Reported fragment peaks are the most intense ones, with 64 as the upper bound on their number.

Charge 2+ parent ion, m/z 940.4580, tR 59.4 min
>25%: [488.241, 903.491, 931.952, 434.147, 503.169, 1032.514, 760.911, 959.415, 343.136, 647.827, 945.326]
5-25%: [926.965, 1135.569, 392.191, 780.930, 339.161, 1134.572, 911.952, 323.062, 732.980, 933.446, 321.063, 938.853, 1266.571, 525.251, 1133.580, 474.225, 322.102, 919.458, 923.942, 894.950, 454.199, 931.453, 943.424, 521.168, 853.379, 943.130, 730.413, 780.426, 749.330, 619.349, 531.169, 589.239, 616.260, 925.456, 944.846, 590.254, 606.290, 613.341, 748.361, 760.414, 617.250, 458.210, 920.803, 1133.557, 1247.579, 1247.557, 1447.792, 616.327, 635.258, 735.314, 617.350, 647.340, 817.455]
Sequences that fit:
1. C[+57.0215]C[+57.0215]ISLLTESSLKPTDR (prob. 0.90)
Formula: C77H134N22O28S2
Monoisotopic mass: 1878.9179 Da
Explained intensity: 37%
Backbone bonds with an ion: 8 of 15
Fragment matches:
mz,ion
488.241,y4+
903.491,y8+
931.952,precursor-NH3++
434.147,b3+
503.169,b4-H2O+
1032.514,y9+
959.415,b8-H2O+
780.930,y14++ isotope
321.063,b2+
1133.580,y10+
931.453,precursor-H2O++
521.168,b4+
780.426,y14++
616.260,b5-H2O+
616.327,y5+

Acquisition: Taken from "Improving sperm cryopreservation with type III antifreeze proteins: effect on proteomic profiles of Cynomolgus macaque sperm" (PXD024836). Recorded for this sample: organism: Macaca fascicularis; material: sperm. Peptides were generated by digestion with trypsin. Spectra from timsTOF Pro.